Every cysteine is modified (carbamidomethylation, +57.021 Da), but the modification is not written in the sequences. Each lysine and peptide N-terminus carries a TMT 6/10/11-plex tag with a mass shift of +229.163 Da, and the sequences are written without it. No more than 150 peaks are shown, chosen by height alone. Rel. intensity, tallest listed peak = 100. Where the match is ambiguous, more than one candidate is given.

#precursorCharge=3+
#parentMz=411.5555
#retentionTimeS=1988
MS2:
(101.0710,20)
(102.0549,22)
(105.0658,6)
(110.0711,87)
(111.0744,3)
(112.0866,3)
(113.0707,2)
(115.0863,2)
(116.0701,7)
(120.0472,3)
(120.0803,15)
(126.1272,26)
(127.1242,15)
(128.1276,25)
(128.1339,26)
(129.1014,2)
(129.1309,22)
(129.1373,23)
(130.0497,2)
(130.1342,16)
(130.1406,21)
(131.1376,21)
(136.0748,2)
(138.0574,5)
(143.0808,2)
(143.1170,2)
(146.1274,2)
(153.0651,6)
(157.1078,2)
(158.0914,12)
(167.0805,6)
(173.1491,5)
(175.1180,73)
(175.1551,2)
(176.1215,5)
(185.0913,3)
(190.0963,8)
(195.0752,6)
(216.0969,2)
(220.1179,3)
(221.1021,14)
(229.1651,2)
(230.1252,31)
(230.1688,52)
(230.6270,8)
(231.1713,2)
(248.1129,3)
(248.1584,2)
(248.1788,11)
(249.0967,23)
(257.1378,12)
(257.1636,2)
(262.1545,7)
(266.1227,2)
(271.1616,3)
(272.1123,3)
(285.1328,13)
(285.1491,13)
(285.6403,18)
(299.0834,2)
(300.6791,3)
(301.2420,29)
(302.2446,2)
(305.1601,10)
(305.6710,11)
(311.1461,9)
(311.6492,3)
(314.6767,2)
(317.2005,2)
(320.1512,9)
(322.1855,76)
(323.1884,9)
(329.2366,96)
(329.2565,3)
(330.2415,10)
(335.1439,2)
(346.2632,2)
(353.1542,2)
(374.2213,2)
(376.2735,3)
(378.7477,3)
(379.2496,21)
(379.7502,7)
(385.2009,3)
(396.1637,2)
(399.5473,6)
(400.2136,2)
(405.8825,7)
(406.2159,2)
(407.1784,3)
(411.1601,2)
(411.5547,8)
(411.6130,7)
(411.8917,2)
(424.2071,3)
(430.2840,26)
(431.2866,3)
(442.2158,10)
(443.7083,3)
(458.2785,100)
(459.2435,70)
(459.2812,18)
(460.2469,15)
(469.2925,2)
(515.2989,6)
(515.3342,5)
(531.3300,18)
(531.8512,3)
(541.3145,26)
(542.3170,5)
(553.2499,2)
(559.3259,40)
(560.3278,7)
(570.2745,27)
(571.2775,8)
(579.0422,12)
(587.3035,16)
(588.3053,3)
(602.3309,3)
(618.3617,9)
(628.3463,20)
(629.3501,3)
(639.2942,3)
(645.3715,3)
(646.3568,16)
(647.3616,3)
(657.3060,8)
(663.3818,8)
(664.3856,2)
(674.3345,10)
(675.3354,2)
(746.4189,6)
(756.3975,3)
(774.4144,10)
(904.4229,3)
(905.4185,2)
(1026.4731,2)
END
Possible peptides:
#1 VETSQHFR (almost certain, 99%)
Monoisotopic mass: 1231.6512 Da
Source protein: Lamina-associated polypeptide 2, isoforms beta/delta/epsilon/gamma (Tmpo, Q61029)
Location: 261-268
Organism: Mus musculus
Precursor neutral mass: 1231.645 Da
Residues the ladder does not order: none
Ions assigned: imm(Q) (101.07) | imm(E) (102.05) | imm(H) (110.07) | imm(H) iso1 (111.07) | imm(R-NH3) (112.09) | imm(F) (120.08) | tag reporter (126.13) | tag reporter (127.12) | tag reporter (128.13) | tag reporter (128.13) | tag reporter (129.13) | tag reporter (129.14) | tag reporter (130.13) | tag reporter (130.14) | tag reporter (131.14) | y1-H2O (157.11) | y1-NH3 (158.09) | y1 (175.12) | y1 iso1 (176.12) | internal SQ (216.10) | y3++ (230.13) | cleaved tag (230.17) | y3++ iso1 (230.63) | cleaved tag iso1 (231.17) | internal HF-CO (257.14) | internal QH (266.12) | internal HF (285.13) | y4-NH3++ (285.64) | a1 (301.24) | a1 iso1 (302.24) | y2-NH3 (305.16) | y2 (322.19) | y2 iso1 (323.19) | b1 (329.24) | b1 iso1 (330.24) | internal SQH-H2O (335.14) | internal SQH (353.15) | precursor-NH3+++ (405.88) | precursor-NH3+++ iso1 (406.22) | precursor+++ (411.55) | precursor+++ iso1 (411.89) | a2 (430.28) | a2 iso1 (431.29) | y3-NH3 (442.22) | y7-H2O++ (443.71) | b2 (458.28) | y3 (459.24) | b2 iso1 (459.28) | y3 iso1 (460.25) | a3 (531.33) | b3-H2O (541.31) | b3-H2O iso1 (542.32) | b3 (559.33) | b3 iso1 (560.33) | y4-NH3 (570.27) | y4-NH3 iso1 (571.28) | y4 (587.30) | y4 iso1 (588.31) | a4 (618.36) | b4-H2O (628.35) | b4-H2O iso1 (629.35) | b4 (646.36) | b4 iso1 (647.36) | y5-NH3 (657.31) | y5 (674.33) | y5 iso1 (675.34) | a5 (746.42) | b5-H2O (756.40) | b5 (774.41) | y7 (904.42) | y7 iso1 (905.42)

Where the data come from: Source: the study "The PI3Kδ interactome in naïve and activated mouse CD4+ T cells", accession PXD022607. The origin of the sample is Mus musculus. Streptavidin pull-down of p110δ-AviTag or control from lysates; in-gel trypsin digestion; TMT10plex labelling; high-pH reversed-phase fractionation; nLC-MS/MS on Q Exactive Plus with HCD. Recorded for this sample: material: CD4+ T cell blasts; extract: streptavidin affinity purification; mixed: p110δ-AviTag vs control pull-down, unstimulated vs TCR-stimulated. The peptides come from proteins digested with trypsin. Mass spectrometer Q Exactive Plus, fragmentation HCD.